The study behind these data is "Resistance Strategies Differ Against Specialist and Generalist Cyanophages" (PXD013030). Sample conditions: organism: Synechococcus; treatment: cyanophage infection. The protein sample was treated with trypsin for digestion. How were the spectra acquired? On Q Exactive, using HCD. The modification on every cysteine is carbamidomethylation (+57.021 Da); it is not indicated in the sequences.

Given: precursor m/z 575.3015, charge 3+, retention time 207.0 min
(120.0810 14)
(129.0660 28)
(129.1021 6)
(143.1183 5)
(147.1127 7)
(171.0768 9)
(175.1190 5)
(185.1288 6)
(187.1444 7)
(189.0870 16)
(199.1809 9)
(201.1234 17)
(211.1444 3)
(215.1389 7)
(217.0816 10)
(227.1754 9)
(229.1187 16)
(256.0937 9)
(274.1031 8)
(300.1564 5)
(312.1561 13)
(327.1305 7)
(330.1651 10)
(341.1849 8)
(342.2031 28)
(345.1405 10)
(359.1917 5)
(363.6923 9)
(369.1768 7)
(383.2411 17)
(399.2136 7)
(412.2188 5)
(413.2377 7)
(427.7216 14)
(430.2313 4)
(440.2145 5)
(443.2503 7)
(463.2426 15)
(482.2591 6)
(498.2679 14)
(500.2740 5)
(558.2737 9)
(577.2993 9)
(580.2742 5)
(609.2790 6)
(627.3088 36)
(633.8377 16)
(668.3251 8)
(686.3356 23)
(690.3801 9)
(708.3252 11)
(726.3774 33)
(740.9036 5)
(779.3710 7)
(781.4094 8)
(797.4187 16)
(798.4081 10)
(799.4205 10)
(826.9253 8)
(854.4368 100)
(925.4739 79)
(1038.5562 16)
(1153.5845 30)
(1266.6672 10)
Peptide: AGN(+0.98)TLLDIAGAVEDHVK
Match probability: 99%
Modified residues: deamidation on N3; Chemical formula: C74H122N20O27; Monoisotopic mass: 1722.8788 Da; Error: +2.2 ppm; Share of listed intensity explained: 85%
Peak identities: b2 (129.0660); y1-H2O (129.1021); y1 (147.1127); int IA (185.1288); int TL-CO (187.1444); int N(+0.98)T-CO (189.0870); int LL-CO (199.1809); int LD-CO (201.1234); int TL (215.1389); int N(+0.98)T (217.0816); int LL (227.1754); int LD (229.1187); int GN(+0.98)T-H2O (256.0937); int GN(+0.98)T (274.1031); int DIA (300.1564); int N(+0.98)TL-H2O (312.1561); b4-H2O (327.1305); int N(+0.98)TL (330.1651); int LLD (342.2031); b4 (345.1405); y6(2+) (363.6923); y3 (383.2411); y7(2+) (399.2136); int LDIA (413.2377); y8(2+) (427.7216); b5-H2O (440.2145); int N(+0.98)TLL (443.2503); y9(2+) (463.2426); y4 (498.2679); y11(2+) (577.2993); y5 (627.3088); y12(2+) (633.8377); b7-H2O (668.3251); b7 (686.3356); y13(2+) (690.3801); y6 (726.3774); y14(2+) (740.9036); b8-H2O (781.4094); y7 (797.4187); b8 (799.4205); y16(2+) (826.9253); y8 (854.4368); y9 (925.4739); y10 (1038.5562); y11 (1153.5845); y12 (1266.6672)